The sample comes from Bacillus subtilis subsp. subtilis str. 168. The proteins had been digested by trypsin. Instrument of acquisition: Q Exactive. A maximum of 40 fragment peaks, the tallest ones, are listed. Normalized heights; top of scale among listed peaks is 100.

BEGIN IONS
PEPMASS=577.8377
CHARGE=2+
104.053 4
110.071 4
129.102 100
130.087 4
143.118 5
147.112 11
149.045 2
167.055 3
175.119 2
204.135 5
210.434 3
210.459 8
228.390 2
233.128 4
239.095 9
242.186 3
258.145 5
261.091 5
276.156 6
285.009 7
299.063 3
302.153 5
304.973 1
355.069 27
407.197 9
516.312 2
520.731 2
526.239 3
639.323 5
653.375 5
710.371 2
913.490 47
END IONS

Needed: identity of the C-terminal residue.
The residue is lysine (K).

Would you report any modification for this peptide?
No reportable modification.

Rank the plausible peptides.
IKPYHQIAGK
Confidence in the match: confident, 99%
Close rivals: none

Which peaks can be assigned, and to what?
| m/z | ion |
|---|---|
| 110.071 | Imm-H |
| 129.102 | y(1)-H2O |
| 130.087 | y(1)-NH3 |
| 147.112 | y(1) |
| 204.135 | y(2) |
| 242.186 | b(2) |
| 258.145 | y(3)-NH3 |
| 516.312 | y(5) |
| 526.239 | int(PYHQ) |
| 639.323 | int(PYHQI) |
| 653.375 | y(6) |
| 913.490 | y(8) |

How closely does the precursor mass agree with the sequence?
Calculated m/z 577.8377 implies an error of +0.1 ppm.

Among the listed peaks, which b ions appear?
b2.

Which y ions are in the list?
y1, y2, y5, y6 and y8.